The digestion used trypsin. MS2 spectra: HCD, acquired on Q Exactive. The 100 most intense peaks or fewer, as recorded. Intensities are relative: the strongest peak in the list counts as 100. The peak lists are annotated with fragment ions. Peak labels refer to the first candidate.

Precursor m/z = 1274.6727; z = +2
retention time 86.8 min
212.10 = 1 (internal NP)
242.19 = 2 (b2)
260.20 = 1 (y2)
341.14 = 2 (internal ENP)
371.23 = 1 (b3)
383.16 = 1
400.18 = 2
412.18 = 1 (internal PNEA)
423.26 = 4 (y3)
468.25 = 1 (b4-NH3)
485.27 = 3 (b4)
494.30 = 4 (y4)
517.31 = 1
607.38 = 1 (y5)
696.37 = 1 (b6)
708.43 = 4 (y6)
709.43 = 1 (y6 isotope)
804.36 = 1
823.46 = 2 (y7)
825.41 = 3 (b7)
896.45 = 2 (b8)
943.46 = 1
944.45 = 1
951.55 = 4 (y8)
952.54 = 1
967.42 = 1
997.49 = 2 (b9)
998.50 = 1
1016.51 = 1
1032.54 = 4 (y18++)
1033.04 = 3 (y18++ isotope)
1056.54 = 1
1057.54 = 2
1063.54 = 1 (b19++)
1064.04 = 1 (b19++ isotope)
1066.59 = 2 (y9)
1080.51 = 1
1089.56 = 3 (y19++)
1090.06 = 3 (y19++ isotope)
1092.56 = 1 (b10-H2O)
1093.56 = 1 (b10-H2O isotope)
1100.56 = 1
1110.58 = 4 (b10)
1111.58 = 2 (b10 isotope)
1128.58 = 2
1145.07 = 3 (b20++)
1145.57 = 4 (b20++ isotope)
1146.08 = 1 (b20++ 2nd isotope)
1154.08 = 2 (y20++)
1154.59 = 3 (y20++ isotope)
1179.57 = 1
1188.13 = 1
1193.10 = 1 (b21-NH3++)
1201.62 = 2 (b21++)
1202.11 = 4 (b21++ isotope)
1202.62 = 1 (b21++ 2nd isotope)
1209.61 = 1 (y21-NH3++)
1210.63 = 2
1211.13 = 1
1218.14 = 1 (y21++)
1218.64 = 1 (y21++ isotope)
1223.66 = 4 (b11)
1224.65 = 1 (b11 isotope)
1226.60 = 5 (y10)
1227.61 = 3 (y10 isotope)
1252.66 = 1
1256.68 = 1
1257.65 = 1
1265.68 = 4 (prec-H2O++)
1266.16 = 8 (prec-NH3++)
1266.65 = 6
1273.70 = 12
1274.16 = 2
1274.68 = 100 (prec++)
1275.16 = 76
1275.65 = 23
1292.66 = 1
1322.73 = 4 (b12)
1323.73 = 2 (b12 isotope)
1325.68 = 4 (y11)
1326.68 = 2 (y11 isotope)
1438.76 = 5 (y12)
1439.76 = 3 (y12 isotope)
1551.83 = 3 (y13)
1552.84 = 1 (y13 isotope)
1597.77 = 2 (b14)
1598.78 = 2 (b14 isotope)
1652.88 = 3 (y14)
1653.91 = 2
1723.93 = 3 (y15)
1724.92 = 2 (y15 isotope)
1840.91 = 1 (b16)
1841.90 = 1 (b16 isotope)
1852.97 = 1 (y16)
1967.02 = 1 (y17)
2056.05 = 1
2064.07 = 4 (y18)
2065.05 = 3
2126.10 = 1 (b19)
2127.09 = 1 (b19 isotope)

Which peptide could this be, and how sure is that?
1. IKENPNEATLLVC[+57.0215]DKDTLAYLK, almost certain, 99%

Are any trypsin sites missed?
n = 2; after K2 and K15.

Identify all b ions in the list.
b2, b3, b4, b6, b7, b8, b9, b10, b11, b12, b14, b16, b19, b20 and b21.